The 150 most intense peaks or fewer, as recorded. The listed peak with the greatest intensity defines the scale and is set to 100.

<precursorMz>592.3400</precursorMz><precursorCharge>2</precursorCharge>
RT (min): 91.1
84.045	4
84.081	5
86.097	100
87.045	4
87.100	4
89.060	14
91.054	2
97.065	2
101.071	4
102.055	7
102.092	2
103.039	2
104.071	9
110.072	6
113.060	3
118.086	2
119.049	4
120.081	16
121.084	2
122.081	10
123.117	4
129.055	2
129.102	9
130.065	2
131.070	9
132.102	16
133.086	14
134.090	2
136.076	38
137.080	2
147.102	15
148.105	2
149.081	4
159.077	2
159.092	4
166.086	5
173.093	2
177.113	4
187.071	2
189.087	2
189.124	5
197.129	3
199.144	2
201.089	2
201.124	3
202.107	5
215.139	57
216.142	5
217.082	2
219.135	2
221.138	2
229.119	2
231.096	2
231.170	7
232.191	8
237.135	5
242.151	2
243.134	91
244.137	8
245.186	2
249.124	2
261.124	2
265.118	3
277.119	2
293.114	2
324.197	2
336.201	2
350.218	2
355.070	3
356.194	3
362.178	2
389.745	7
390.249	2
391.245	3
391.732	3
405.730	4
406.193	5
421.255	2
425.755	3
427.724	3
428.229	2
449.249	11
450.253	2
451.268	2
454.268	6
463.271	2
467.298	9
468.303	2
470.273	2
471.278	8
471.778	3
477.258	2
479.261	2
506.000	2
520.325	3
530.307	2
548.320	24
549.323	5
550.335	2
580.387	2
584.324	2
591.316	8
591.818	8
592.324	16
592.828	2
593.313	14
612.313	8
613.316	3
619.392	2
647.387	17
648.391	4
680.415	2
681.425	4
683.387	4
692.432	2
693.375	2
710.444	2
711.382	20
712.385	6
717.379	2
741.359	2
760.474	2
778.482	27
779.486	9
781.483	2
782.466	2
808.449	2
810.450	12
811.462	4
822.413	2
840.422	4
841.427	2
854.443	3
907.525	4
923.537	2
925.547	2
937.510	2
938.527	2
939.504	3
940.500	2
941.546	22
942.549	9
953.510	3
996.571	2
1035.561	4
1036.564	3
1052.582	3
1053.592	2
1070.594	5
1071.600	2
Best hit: IEYPTLHVVL [very high]
Modifications: none; Molecular formula: C57H90N12O15; Monoisotopic mass: 1182.6649 Da; Backbone bonds with an ion: 9 of 9; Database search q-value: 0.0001; Species: Homo sapiens; Precursor neutral mass: 1182.665 Da
Fragment matches: {"86.097": "imm(L/I)", "243.134": "b2", "215.139": "a2", "136.076": "imm(Y)", "778.482": "y7", "548.320": "internal-PTLHV", "941.546": "y8", "647.387": "internal-PTLHVV", "132.102": "y1", "449.249": "internal-PTLH", "942.549": "y8 isotope", "467.298": "y4", "779.486": "y7 isotope", "244.137": "b2 isotope", "471.278": "y8 2+", "389.745": "y7 2+", "102.055": "imm(E)", "231.170": "y2", "110.072": "imm(H)", "237.135": "internal-HV", "549.323": "internal-PTLHV isotope", "1070.594": "y9", "216.142": "a2 isotope", "648.391": "internal-PTLHVV isotope", "87.100": "imm(L/I) isotope", "84.045": "imm(E-H2O)", "681.425": "y6", "1052.582": "b9", "265.118": "internal-EY-CO", "953.510": "b8", "427.724": "b7 2+", "854.443": "b7", "471.778": "y8 2+ isotope", "760.474": "y7-H2O", "580.387": "y5", "137.080": "imm(Y) isotope", "451.268": "internal-TLHV", "293.114": "internal-EY", "477.258": "b8 2+", "350.218": "internal-LHV", "1071.600": "y9 isotope", "450.253": "internal-PTLH isotope", "336.201": "internal-HVV", "923.537": "y8-H2O", "199.144": "internal-VV", "390.249": "y7 2+ isotope", "717.379": "b6", "261.124": "internal-YP", "1053.592": "b9 isotope", "468.303": "y4 isotope", "428.229": "b7 2+ isotope"}

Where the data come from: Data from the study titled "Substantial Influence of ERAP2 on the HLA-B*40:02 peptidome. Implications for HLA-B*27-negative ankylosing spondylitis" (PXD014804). Sample origin: Homo sapiens. Note that the peptides were measured with no protease digestion. Acquisition details: instrument Q Exactive, fragmentation HCD.